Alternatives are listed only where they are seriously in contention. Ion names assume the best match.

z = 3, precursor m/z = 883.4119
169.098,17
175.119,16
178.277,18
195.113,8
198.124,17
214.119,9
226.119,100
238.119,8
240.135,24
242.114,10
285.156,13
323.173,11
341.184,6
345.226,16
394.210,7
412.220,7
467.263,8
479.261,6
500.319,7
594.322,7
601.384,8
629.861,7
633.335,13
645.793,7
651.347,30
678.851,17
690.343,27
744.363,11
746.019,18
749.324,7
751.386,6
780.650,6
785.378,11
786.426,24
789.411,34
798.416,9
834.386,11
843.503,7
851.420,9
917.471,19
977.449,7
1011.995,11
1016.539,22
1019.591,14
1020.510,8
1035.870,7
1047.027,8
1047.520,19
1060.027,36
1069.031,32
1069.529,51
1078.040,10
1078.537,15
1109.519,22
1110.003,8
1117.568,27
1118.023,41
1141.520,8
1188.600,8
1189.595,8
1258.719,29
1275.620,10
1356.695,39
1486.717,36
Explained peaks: 175.119 y1 +R, 345.226 y3 +AV, 690.343 y6 +TED, 789.411 y7 +V, 917.471 y8 +Q, 1016.539 y9 +V, 1275.620 y12 +SGD, 1486.717 y14 +PN, 977.449 y18^2, 1118.023 y21^2 +PPS, 785.378 y15-H3PO4^2, 1020.510 y20-H3PO4^2, 1069.031 y21-H3PO4^2, 242.114 int PSG, 323.173 int PQP, 467.263 int PPSGK, 1069.529 y21-H3PO4^2+i
Assignment: STPQPPSGKTT[Phospho]PNSGDVQVTEDAVR (90%)
Modifications: phosphorylation on T11; Precursor error: +0.5 ppm; Intensity explained: 33%; Bonds covered: 10 of 24

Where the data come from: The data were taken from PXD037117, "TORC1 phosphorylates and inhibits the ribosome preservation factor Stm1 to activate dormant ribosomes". The study covers Saccharomyces cerevisiae and Homo sapiens. Recorded for this sample: extract: phosphopeptides (Fe(III)-IMAC enrichment). Measured on Orbitrap Fusion Lumos.